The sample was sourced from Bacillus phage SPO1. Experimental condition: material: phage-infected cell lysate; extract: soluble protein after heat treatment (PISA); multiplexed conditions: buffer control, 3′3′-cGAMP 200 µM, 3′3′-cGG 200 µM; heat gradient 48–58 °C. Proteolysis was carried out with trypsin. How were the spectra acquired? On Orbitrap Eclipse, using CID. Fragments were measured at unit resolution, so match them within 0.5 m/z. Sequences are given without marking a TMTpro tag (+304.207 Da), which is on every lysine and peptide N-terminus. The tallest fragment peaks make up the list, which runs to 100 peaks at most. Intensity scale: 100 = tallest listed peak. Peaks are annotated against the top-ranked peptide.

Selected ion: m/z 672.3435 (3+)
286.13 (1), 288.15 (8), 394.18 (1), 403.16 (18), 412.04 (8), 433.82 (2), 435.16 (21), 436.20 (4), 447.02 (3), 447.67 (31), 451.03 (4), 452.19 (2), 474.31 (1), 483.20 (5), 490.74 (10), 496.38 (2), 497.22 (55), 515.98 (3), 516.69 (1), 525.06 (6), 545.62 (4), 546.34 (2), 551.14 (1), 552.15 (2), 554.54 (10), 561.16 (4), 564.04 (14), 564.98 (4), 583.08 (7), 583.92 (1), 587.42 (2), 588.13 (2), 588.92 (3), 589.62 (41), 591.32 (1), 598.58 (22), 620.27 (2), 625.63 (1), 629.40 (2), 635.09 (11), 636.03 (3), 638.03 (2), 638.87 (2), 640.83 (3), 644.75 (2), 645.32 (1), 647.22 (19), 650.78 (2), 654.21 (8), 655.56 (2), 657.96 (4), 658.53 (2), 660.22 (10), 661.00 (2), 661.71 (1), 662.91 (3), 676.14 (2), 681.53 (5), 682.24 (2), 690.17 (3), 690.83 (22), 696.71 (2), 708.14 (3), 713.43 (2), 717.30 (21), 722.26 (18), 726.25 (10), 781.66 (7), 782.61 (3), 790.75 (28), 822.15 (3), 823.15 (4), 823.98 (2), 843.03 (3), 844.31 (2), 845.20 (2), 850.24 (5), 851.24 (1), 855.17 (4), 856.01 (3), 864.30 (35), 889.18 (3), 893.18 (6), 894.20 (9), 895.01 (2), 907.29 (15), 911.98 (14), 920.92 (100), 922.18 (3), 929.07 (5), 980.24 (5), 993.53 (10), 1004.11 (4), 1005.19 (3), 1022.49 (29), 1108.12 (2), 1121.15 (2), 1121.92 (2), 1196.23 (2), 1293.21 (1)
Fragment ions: [(288.15, "y2 +IR"), (435.16, "y3 +F"), (564.04, "y4 +E"), (635.09, "y5 +A"), (722.26, "y6 +S"), (850.24, "y7 +Q"), (907.29, "y8 +G"), (1022.49, "y9 +D"), (676.14, "b4"), (894.20, "b6 +M(+15.99)A"), (447.67, "b6 2+"), (993.53, "b7 +V"), (497.22, "b7 2+"), (554.54, "b8 2+ +D"), (647.22, "b10 2+ +GQ"), (690.83, "b11 2+ +S"), (726.25, "b12 2+ +A"), (790.75, "b13 2+ +E"), (864.30, "b14 2+ +F"), (920.92, "b15 2+ +I"), (717.30, "b12-H2O 2+"), (911.98, "b15-H2O 2+"), (436.20, "y3 M+1"), (564.98, "y4 M+1"), (636.03, "y5 M+1"), (851.24, "y7 M+1"), (895.01, "b6 M+1")]
Peptide: NGLSM(+15.99)AVDGQSAEFIR, probability 99%
Modified residues: oxidation on M5
Calculated monoisotopic mass: 2014.0114 Da
Mass error: -1.4 ppm
Share of listed intensity explained: 63%
Bonds covered: 11 of 15
Residues whose order the peaks leave open: N1-S4, M5-A6